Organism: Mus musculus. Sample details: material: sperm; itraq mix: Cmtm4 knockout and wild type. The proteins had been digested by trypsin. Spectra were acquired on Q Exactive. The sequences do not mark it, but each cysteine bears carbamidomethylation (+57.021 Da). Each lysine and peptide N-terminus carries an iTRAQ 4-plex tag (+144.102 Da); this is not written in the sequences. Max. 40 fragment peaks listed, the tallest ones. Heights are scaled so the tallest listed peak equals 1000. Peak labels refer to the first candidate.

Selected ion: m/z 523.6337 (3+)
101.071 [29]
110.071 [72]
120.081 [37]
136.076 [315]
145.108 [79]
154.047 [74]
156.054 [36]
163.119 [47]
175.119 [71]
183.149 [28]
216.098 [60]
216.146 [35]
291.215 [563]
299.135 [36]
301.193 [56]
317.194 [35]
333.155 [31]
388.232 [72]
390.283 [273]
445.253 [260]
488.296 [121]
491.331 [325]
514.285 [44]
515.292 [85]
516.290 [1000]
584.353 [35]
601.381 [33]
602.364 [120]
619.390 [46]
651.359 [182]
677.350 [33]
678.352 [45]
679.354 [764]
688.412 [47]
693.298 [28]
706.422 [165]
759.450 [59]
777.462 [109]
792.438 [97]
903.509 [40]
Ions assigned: [(291.22, "y1"), (390.28, "y2"), (491.33, "y3"), (619.39, "y4"), (706.42, "y5"), (777.46, "y6"), (216.15, "b1"), (317.19, "b2"), (388.23, "b3"), (445.25, "b4"), (516.29, "b5"), (679.35, "b6"), (792.44, "b7"), (601.38, "y4-18"), (602.36, "y4-17"), (301.19, "y4-18^2+"), (688.41, "y5-18"), (759.45, "y6-18"), (488.30, "a5"), (651.36, "a6"), (216.10, "internal SQ"), (101.07, "Q immonium"), (136.08, "Y immonium"), (145.11, "intact tag")]
Peptide call: ATAGAYIASQTVK (almost certain, 99%)
Precursor mass error: -1.3 ppm
Matched intensity: 87%
Bond coverage: 12 of 12
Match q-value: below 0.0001
From protein: Proteasome subunit beta type-5 (Psmb5, O55234)
Protein positions: 79-91
Organism: Mus musculus
Observed mass: 1567.879 Da
Residues whose order the peaks leave open: none